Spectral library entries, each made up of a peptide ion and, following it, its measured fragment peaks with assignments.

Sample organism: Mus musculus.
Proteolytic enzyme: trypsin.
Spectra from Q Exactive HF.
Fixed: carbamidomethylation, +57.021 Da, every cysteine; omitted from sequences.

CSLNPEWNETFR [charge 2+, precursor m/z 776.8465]
110.072	283	?
116.071	86	?
120.080	398	F immonium
129.095	400	?
130.077	214	?
133.044	233	a1
136.075	577	?
139.051	176	?
147.113	230	?
157.062	141	?
158.092	184	y1-NH3
159.091	84	W immonium
167.084	77	?
173.128	163	?
175.106	999	?
176.122	97	?
183.127	245	?
185.093	139	?
192.304	82	?
197.130	99	?
199.109	168	?
201.125	197	?
202.119	105	?
210.027	112	?
213.089	88	?
220.075	369	a2
227.119	398	?
228.135	80	?
230.061	267	b2-H2O
245.132	169	?
248.070	462	b2
251.152	180	?
272.180	72	?
280.167	107	?
298.180	168	?
314.154	115	?
315.152	127	?
322.190	94	y2
332.160	105	?
333.162	136	a3
343.142	417	b3-H2O
344.152	104	?
361.160	273	b3
379.217	178	?
398.258	111	?
416.214	68	?
423.237	136	y3
428.242	119	?
430.183	131	?
605.182	90	?
649.318	108	?
666.330	205	y5
758.432	306	?
759.417	326	?
852.393	340	y6
981.446	112	y7
1078.493	923	y8
1080.521	109	?
1192.520	135	y9
Match probability: 0.99

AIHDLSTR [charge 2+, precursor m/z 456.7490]
70.066	202	?
72.081	87	?
74.060	34	T immonium
84.073	318	?
86.097	465	L/I immonium
87.056	51	?
92.017	78	?
97.011	65	?
99.026	64	?
110.071	999	H immonium
112.087	60	R-NH3 immonium
113.059	36	?
116.071	49	?
120.080	97	?
123.989	68	?
125.006	97	?
129.090	317	?
130.090	159	?
134.994	37	?
136.075	150	?
141.066	36	?
142.032	165	?
147.113	196	?
157.131	335	a2
158.092	99	y1-NH3
160.042	43	?
166.061	59	?
169.133	47	?
173.127	120	?
175.119	433	y1
178.069	73	?
181.107	51	?
183.136	85	?
185.093	35	?
192.015	36	?
195.086	51	?
197.128	73	?
203.104	40	?
210.025	287	?
211.090	74	?
212.022	54	?
218.149	33	?
223.115	281	?
224.110	50	?
244.164	67	?
248.906	33	?
251.152	33	?
253.094	217	int(HD)
259.142	62	y2-NH3
304.175	64	b3-H2O
324.887	109	?
328.967	35	?
342.894	314	?
344.928	84	?
346.069	56	?
348.160	45	?
360.906	129	?
362.941	50	?
363.193	79	y3
364.687	304	y6^2+
476.281	347	y4
591.309	279	y5
592.302	61	?
728.355	60	?
Match probability: 0.99

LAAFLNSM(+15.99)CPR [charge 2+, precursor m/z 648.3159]
101.071	168	?
115.086	89	?
120.081	607	F immonium
129.102	541	?
130.086	134	?
133.086	109	?
136.076	143	?
141.085	162	?
143.113	275	?
147.112	214	?
157.130	466	?
158.105	139	?
159.074	87	?
168.076	96	?
169.097	289	?
171.119	345	?
173.101	185	?
175.119	444	y1
182.093	114	?
185.129	999	b2
186.103	252	?
191.118	227	?
199.107	88	?
200.127	132	?
210.024	127	?
213.159	87	?
219.113	161	?
226.118	114	?
228.133	101	?
230.076	149	?
233.167	99	?
240.100	147	?
255.147	100	y2-NH3
256.172	277	?
257.122	234	?
272.173	163	y2
274.092	181	?
275.209	154	?
282.180	93	?
284.171	138	?
288.203	388	?
290.150	107	int(AAF)
325.186	342	?
352.200	154	?
353.185	204	?
371.236	128	?
375.237	100	?
376.153	100	?
451.265	114	?
452.249	117	?
522.310	196	?
523.294	114	?
556.390	172	?
602.270	110	y5-CH4SO
643.414	161	?
666.261	85	y5
716.314	361	y6-CH4SO
729.378	135	?
780.308	198	y6
829.395	279	y7-CH4SO
872.470	127	?
924.556	196	?
976.466	144	y8-CH4SO
1047.482	86	?
Match probability: 0.99

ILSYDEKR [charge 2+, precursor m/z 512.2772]
72.081	21	?
79.648	21	?
84.081	68	K-NH3 immonium
86.097	999	L/I immonium
87.499	18	?
92.017	48	?
110.071	54	?
112.086	29	R-NH3 immonium
120.080	22	?
129.102	137	?
130.086	44	?
136.075	60	Y immonium
147.113	62	?
158.092	35	y1-NH3
175.118	272	y1
183.111	22	int(LS-H2O)
194.668	17	?
199.180	383	a2
201.122	102	int(LS)
207.111	28	?
210.024	84	?
223.108	72	int(SY-CO)
225.122	76	?
226.118	42	?
227.176	88	b2
240.134	77	?
244.168	28	?
251.105	29	int(SY)
278.998	24	?
296.194	26	b3-H2O
303.215	134	y2
339.207	20	?
399.196	26	y6^2+
428.224	316	?
432.259	103	y3
521.252	31	?
547.280	59	y4
636.263	32	?
710.342	47	y5
797.379	185	y6
798.370	51	?
910.471	44	y7
Match probability: 0.99

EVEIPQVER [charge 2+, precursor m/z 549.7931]
84.067	469	?
86.097	815	L/I immonium
87.060	137	?
89.060	131	?
99.042	148	?
101.072	115	Q immonium
102.055	340	a1
110.072	380	?
112.106	171	?
115.064	88	?
116.071	51	?
120.081	258	?
129.100	438	?
130.080	214	?
133.085	140	?
136.076	102	?
147.113	303	?
158.091	115	y1-NH3
171.143	441	?
175.121	525	y1
178.055	54	?
183.116	471	?
185.127	102	?
197.128	124	?
199.144	207	?
201.123	644	a2
210.025	125	?
211.112	366	?
212.107	62	?
215.139	74	?
221.099	50	?
225.197	122	?
226.118	247	int(PQ)
227.102	176	?
229.118	235	b2
239.108	45	?
249.099	74	?
253.191	49	?
260.197	101	?
267.109	116	?
275.210	50	?
304.161	54	y2
312.155	71	?
314.674	112	y5^2+
325.188	89	int(PQV)
340.151	109	b3-H2O
346.155	76	?
358.163	95	b3
366.178	48	?
374.169	195	?
386.206	45	y3-NH3
403.229	73	y3
407.263	66	?
465.239	57	?
487.255	56	?
531.289	72	y4
611.311	79	y5-NH3
612.294	49	?
628.340	999	y5
633.359	231	?
634.350	49	?
655.315	87	?
741.411	94	?
870.464	84	y7
Match probability: 0.99